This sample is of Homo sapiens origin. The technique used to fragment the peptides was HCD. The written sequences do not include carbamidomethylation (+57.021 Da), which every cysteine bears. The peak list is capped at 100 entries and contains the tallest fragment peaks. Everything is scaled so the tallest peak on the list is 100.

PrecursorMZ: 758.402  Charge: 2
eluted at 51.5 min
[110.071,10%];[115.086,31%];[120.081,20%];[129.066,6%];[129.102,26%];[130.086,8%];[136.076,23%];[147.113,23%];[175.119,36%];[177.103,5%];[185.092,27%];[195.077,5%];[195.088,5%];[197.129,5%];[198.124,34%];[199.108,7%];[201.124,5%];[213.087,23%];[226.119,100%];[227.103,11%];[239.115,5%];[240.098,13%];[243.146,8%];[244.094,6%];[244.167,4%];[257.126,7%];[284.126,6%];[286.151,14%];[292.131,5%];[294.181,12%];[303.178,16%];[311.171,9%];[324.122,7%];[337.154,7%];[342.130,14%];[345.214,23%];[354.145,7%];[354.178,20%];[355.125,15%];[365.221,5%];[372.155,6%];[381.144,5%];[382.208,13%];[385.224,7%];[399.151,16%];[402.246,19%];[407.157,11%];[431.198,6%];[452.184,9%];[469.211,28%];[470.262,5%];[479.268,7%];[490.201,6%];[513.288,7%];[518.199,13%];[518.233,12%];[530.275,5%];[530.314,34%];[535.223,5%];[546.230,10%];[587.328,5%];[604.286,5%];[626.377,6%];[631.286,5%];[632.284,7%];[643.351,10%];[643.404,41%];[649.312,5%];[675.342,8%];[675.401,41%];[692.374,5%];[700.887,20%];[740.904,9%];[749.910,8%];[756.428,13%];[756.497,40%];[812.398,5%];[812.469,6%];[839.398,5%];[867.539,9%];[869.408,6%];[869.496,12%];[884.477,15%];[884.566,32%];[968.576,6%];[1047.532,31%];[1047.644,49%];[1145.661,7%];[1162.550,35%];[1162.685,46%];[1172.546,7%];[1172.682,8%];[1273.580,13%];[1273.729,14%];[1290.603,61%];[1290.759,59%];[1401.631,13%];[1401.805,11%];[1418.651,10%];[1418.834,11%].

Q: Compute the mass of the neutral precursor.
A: 1514.789 Da, obtained as 2 × (m/z − 1.00728).

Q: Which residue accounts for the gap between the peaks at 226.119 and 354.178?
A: For a gap of 128.059, the match is glutamine (Q), with residue mass 128.059.

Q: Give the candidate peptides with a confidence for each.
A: PQQDYQLLQVQR
Confidence in the match: 99%
Could also be: none close

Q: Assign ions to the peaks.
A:
imm. Y	136.076
y1	175.119
a2	198.124
b2	226.119
y2-17	286.151
y2	303.178
b3-17	337.154
b3	354.178
internal-QQD	372.155
y3-17	385.224
y3	402.246
internal-QDY	407.157